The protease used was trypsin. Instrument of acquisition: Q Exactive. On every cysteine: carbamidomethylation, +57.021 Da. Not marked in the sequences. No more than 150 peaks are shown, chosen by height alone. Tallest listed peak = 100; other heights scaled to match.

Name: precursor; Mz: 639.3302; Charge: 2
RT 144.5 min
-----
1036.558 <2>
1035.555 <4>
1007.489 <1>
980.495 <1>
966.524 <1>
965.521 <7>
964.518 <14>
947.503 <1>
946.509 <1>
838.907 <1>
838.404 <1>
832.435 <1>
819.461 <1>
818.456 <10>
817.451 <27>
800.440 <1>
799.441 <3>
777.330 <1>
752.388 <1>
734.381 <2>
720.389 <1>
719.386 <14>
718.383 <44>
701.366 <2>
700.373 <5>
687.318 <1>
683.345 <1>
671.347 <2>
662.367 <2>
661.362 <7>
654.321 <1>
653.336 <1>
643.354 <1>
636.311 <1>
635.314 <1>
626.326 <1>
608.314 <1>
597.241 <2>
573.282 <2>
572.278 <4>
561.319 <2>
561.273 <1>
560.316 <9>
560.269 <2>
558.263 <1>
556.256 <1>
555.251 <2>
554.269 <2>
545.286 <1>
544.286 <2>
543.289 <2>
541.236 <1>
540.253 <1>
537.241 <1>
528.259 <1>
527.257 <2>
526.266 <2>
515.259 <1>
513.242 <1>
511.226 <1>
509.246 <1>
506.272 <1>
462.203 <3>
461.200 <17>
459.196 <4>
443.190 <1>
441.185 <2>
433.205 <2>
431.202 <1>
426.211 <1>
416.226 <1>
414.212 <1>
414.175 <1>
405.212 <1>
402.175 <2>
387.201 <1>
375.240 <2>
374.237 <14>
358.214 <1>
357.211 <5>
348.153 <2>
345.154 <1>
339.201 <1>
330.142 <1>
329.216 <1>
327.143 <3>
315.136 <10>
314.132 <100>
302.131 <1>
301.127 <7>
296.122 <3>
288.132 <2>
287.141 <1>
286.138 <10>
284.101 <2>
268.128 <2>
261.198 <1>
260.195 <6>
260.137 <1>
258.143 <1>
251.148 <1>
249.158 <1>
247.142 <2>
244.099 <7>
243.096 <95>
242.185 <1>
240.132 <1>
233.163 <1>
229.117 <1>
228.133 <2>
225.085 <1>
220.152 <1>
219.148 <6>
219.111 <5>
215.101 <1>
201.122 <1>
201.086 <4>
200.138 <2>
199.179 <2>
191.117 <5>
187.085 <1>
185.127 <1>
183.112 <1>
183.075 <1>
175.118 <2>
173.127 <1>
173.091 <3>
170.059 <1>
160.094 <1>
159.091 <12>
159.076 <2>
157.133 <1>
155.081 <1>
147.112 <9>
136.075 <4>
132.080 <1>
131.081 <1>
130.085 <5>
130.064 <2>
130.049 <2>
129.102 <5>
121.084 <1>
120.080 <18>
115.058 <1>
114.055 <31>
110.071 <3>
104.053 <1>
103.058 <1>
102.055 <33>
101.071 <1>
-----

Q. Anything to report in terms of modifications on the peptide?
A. Yes, the following: acetylation on the N-terminus.

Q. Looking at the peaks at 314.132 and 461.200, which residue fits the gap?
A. Observed 147.068, residue mass 147.068, matched to phenylalanine (F).

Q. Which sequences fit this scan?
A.
1. [Acetyl]-AEAFVGTWNLK, probability 0.99

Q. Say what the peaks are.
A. 102.055 -> imm. E, 103.058 -> imm. E 13C, 114.055 -> b1+, 115.058 -> b1+ 13C, 120.080 -> imm. F, 121.084 -> imm. F 13C, 129.102 -> y1-H2O+, 130.085 -> y1-NH3+, 131.081 -> internal GT-CO, 147.112 -> y1+, 159.076 -> internal GT, 159.091 -> imm. W, 160.094 -> imm. W 13C, 173.091 -> internal EA-CO, 183.075 -> internal EA-H2O, 191.117 -> internal AF-CO, 200.138 -> internal NL-CO, 201.086 -> internal EA, 215.101 -> a2+, 219.111 -> internal AF, 219.148 -> internal FV-CO, 220.152 -> internal FV-CO 13C, 225.085 -> b2-H2O+, 228.133 -> internal NL, 240.132 -> internal VGT-H2O, 242.185 -> y2-H2O+, 243.096 -> b2+, 244.099 -> b2+ 13C, 247.142 -> internal FV, 258.143 -> internal VGT, 260.137 -> internal TW-CO, 260.195 -> y2+, 261.198 -> y2+ 13C, 286.138 -> a3+, 287.141 -> a3+ 13C, 288.132 -> internal TW, 296.122 -> b3-H2O+, 301.127 -> internal WN, 302.131 -> internal WN 13C, 314.132 -> b3+, 315.136 -> b3+ 13C, 327.143 -> internal GTW-H2O, 330.142 -> internal EAF-H2O, 345.154 -> internal GTW, 348.153 -> internal EAF, 357.211 -> y3-NH3+, 358.214 -> y3-NH3+ 13C, 374.237 -> y3+, 375.240 -> y3+ 13C, 402.175 -> internal TWN, 405.212 -> internal FVGT, 414.212 -> internal WNL, 433.205 -> a4+, 443.190 -> b4-H2O+, 459.196 -> internal GTWN, 461.200 -> b4+, 462.203 -> b4+ 13C, 515.259 -> internal TWNL, 543.289 -> y4-NH3+, 560.269 -> b5+, 560.316 -> y4+, 561.273 -> b5+ 13C, 561.319 -> y4+ 13C, 643.354 -> y5-H2O+, 661.362 -> y5+, 662.367 -> y5+ 13C, 700.373 -> y6-H2O+, 718.383 -> y6+, 719.386 -> y6+ 13C, 720.389 -> y6+ 13C2, 799.441 -> y7-H2O+, 800.440 -> y7-H2O+ 13C, 817.451 -> y7+, 818.456 -> y7+ 13C, 819.461 -> y7+ 13C2, 946.509 -> y8-H2O+, 947.503 -> y8-H2O+ 13C, 964.518 -> y8+, 965.521 -> y8+ 13C, 966.524 -> y8+ 13C2, 1035.555 -> y9+, 1036.558 -> y9+ 13C